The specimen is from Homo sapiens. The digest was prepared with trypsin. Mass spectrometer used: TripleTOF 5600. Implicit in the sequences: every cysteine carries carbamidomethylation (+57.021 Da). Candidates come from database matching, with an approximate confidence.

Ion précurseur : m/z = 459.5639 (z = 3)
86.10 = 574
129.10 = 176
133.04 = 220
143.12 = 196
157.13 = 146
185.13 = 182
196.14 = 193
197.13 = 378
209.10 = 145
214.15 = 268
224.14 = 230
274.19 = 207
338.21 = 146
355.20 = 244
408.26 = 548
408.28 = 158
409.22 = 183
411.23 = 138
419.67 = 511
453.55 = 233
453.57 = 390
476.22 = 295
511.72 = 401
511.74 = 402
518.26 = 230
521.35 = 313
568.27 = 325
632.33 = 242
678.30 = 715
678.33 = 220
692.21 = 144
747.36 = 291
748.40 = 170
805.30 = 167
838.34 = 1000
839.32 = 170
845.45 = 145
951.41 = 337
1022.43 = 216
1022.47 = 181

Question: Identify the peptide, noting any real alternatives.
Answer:
#1 QLIALCCYHAK (prob. 99%)

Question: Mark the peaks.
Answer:
  678.30 y5+
  838.34 y6+
  419.67 y6++
  951.41 y7+
  476.22 y7++
  511.72 y8++
  568.27 y9++
  1022.47 b8+
  129.10 y1-H2O+
  224.14 b2-H2O+
  338.21 b3-NH3+
  408.26 b4-H2O+
  521.35 b5-H2O+
  214.15 a2+
  453.57 precursor-H2O+++
  209.10 internal HA
  86.10 imm. L/I

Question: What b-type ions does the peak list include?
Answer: b8.

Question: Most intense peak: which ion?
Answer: The annotation at m/z 838.34 is y6+, which stands for the last 6 residues (CCYHAK), charge 1+.

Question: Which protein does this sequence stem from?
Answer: Histone acetyltransferase p300 (EP300, Q09472), residues 1784 to 1794; number of other genes with the same peptide: 1.